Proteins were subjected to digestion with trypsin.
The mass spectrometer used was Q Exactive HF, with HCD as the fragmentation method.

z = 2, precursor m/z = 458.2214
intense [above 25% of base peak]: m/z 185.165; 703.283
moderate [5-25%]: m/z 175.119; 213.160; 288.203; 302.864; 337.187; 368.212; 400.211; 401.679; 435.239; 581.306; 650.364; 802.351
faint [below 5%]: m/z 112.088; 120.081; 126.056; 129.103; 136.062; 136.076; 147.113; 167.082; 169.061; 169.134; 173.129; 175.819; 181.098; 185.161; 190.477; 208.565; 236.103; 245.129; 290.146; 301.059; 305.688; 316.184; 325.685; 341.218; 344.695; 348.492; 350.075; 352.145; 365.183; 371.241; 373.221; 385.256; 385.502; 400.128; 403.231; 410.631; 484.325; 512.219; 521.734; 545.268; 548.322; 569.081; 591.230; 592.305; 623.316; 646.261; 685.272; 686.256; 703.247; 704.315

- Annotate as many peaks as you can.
  175.119 -> y1 | 290.146 -> y2 | 403.231 -> y3 | 646.261 -> y4 | 703.283 -> y5 | 352.145 -> y5++ | 802.351 -> y6 | 401.679 -> y6++ | 213.160 -> b2 | 685.272 -> y5-H2O | 686.256 -> y5-NH3 | 185.165 -> a2 | 301.059 -> int GY[Phospho] | 400.128 -> int VGY[Phospho] | 112.088 -> R-NH3 immonium | 136.076 -> Y immonium

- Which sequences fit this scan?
  LVGY[Phospho]LDR
Match confidence: secure

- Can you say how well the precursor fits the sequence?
  m/z (calc) = 458.2204; error = +2.1 ppm.